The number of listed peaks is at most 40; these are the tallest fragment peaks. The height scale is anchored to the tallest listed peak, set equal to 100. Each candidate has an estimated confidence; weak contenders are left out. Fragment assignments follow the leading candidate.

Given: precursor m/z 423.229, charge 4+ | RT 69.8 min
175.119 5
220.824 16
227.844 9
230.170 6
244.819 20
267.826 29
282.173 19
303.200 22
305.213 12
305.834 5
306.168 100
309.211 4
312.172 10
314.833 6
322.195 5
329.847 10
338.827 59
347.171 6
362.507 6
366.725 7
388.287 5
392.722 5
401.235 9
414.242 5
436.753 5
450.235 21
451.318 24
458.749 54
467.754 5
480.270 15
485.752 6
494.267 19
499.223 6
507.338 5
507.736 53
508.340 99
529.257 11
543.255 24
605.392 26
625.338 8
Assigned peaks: y_1 = 451.318; y_2 = 508.340; y_3 = 605.392; y_3++ = 303.200; b_2++ = 309.211; b_3++ = 366.725; b_3+++ = 244.819; b_5++ = 507.736; b_5+++ = 338.827; b_6++ = 543.255; b_6+++ = 362.507; b_4-H3PO4++ = 401.235; b_5-H3PO4++ = 458.749; b_5-NH3++ = 499.223; b_6-H3PO4++ = 494.267; cleaved tag = 305.213
Sequence: (tmtpro)-RRDS(ph)DAPGK(tmtpro)
How sure: 0.99
Modified residues: a TMTpro tag on the N-terminus, phosphorylation on S4 and a TMTpro tag on K9
Elemental formula: C55[13C]14H119N18[15N]4O24P
Monoisotopic mass: 1688.8856 Da
Intensity explained: 58%
Backbone bonds with an ion: 6 of 8
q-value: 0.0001
Protein match: PHD finger protein 13 (PHF13, Q86YI8)
Position in protein: 124-132
Observed mass: 1688.887 Da
Stretches of unproven order: R1-R2, S4-D5

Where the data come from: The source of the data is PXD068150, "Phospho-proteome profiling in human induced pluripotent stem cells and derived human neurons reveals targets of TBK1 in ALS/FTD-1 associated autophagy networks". The origin of the sample is Homo sapiens. The sample: method: TMTpro 18-plex, Orbitrap HCD MS2. Proteins were digested with trypsin. The data were collected using HCD fragmentation.